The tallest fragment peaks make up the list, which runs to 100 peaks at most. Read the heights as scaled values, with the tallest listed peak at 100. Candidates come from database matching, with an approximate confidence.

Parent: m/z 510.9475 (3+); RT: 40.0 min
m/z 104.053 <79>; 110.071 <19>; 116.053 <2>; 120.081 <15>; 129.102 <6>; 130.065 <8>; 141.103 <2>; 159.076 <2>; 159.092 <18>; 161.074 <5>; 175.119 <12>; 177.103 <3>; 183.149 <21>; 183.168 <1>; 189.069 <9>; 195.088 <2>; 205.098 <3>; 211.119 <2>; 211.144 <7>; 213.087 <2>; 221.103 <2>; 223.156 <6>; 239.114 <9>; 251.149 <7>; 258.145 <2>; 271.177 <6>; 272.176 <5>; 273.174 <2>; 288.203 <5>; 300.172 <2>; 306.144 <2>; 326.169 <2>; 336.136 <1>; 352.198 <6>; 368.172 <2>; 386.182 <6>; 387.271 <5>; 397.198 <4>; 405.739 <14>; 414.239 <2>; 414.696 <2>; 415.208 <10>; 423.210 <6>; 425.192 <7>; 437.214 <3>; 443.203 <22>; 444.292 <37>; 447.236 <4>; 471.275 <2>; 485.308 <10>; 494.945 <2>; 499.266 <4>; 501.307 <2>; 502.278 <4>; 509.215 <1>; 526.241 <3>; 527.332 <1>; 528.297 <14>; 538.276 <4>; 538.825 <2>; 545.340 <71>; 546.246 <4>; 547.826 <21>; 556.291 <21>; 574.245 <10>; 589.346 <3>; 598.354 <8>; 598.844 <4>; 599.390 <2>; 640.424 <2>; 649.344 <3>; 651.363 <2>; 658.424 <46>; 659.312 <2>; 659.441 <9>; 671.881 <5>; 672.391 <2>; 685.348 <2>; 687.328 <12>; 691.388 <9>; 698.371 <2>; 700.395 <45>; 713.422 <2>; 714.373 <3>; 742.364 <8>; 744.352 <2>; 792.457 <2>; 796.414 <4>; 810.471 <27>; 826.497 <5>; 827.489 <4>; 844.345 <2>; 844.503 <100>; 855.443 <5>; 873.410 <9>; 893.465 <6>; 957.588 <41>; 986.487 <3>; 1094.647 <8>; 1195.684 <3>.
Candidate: MGFTHIWLTGVLR
How sure: very strong
PTMs: none | Chemical formula: C72H111N19O16S | Intensity explained: 74% | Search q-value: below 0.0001 | Species: Akkermansia muciniphila | Precursor neutral mass: 1529.821 Da | Residues whose order the peaks leave open: none
Identified fragments: immonium M 104.053; immonium H 110.071; immonium F 120.081; int TG 159.076; immonium W 159.092; a2 161.074; y1 175.119; int GF-CO 177.103; b2 189.069; int GF 205.098; int TH-CO 211.119; int TH-H2O 221.103; int HI-CO 223.156; int TH 239.114; int HI 251.149; int TGV 258.145; y2-NH3 271.177; int IW-CO 272.176; y5^2 273.174; y2 288.203; int IW 300.172; int GFT 306.144; b3 336.136; int THI 352.198; int FTH-H2O 368.172; int FTH 386.182; y3 387.271; y7-NH3^2 414.239; int GFTH 443.203; y4 444.292; int FTHI 499.266; y5-H2O 527.332; int THIW 538.276; y9-H2O^2 538.825; y5 545.340; a5 546.246; y9^2 547.826; b5 574.245; y10-H2O^2 589.346; y10^2 598.354; y6 658.424; y11^2 671.881; b6 687.328; y12-H2O^2 691.388; y12^2 700.395; y7-H2O 826.497; y7 844.503; b7 873.410; y8 957.588; b8 986.487; y9 1094.647; y10 1195.684

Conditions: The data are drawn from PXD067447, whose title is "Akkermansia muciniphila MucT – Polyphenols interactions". Origin (species): Akkermansia muciniphila ATCC BAA-835. Conditions of this sample: strain: MucT (ATCC BAA-835); material: cells; medium: basal medium; treatment: vehicle control; time: 21 h. Proteolysis: trypsin. For these measurements the instrument was Orbitrap Exploris 480 and fragmentation was done by HCD.